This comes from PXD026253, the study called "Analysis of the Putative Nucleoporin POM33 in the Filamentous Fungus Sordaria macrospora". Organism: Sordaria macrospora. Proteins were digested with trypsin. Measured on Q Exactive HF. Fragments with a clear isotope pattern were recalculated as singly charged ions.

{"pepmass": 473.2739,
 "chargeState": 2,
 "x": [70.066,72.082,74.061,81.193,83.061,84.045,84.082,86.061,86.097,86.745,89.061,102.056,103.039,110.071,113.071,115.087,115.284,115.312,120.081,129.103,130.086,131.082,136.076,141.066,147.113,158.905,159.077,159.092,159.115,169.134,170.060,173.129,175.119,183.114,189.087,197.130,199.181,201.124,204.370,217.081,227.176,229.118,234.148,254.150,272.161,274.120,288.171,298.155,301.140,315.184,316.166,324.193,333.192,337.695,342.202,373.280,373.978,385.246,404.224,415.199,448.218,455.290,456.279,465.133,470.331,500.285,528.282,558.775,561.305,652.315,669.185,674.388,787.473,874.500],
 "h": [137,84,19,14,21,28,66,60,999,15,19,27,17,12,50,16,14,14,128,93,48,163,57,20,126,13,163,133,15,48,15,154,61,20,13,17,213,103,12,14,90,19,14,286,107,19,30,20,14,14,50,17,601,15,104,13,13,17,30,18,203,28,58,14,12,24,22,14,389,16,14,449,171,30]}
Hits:
1. ASLLLDWK (prob. 99%)
Backbone bonds with an ion: 7 of 7
From protein: sterol 22-desaturase (SMACR_01710, A0A8S8ZYK6)
Location: 495-502
Peak identities: 84.082 is imm(K-NH3); 86.097 is imm(L/I); 129.103 is y1-H2O; 130.086 is y1-NH3; 131.082 is a2; 141.066 is b2-H2O; 147.113 is y1; 159.077 is b2; 159.092 is imm(W); 173.129 is int(SL-CO); 183.114 is int(SL-H2O); 199.181 is int(LL-CO); 201.124 is int(SL); 227.176 is int(LL); 229.118 is int(LD); 254.150 is b3-H2O; 272.161 is b3; 315.184 is y2-H2O; 316.166 is y2-NH3; 333.192 is y2; 337.695 is y5^2; 342.202 is int(LLD); 385.246 is b4; 415.199 is int(LDW); 448.218 is y3; 455.290 is int(LLLD); 528.282 is int(LLDW); 561.305 is y4; 674.388 is y5; 787.473 is y6; 874.500 is y7